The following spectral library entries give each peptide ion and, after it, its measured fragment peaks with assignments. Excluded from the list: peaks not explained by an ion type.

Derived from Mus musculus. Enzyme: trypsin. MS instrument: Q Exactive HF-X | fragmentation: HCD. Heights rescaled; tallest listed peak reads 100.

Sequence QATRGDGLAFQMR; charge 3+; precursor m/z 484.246
101.071 11 a1
112.087 8 imm. R-NH3
120.081 69 imm. F
158.093 10 y1-NH3
175.119 55 y1
289.133 8 y2-NH3
291.147 6 y4^2
334.660 9 b7-H2O^2
391.203 8 b8-H2O^2
417.193 11 y3-NH3
426.721 10 b9-H2O^2
434.217 51 y3
478.242 100 p-H2O^3
500.259 10 b10-H2O^2
581.290 79 y4
626.313 25 y11^2
652.324 72 y5
661.834 25 y12^2
669.294 63 b7-NH3
686.321 12 b7
782.378 26 b8-NH3
822.423 11 y7
853.414 11 b9-NH3
Confidence: confident, 99%

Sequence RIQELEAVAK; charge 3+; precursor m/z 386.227
84.045 5 imm. E-H2O
84.081 12 imm. K-NH3
86.097 100 imm. L/I
101.071 7 imm. Q
102.055 3 imm. E
129.102 41 y1-H2O
129.113 2 a1
130.086 8 y1-NH3
147.113 12 y1
200.139 4 y2-H2O
242.150 5 int. AVA
253.163 1 b2-NH3
270.190 2 b2
306.694 9 y6-H2O^2
317.219 2 y3
320.692 3 b5^2
388.256 5 y4
398.251 2 b3
499.290 4 y5-H2O
509.283 4 b4-H2O
510.274 2 b4-NH3
517.295 5 y5
527.295 20 b4
612.378 3 y6-H2O
640.376 8 b5
Confidence: fairly confident, 90%
Close rivals: IRQEIQELK (doubtful, 5%)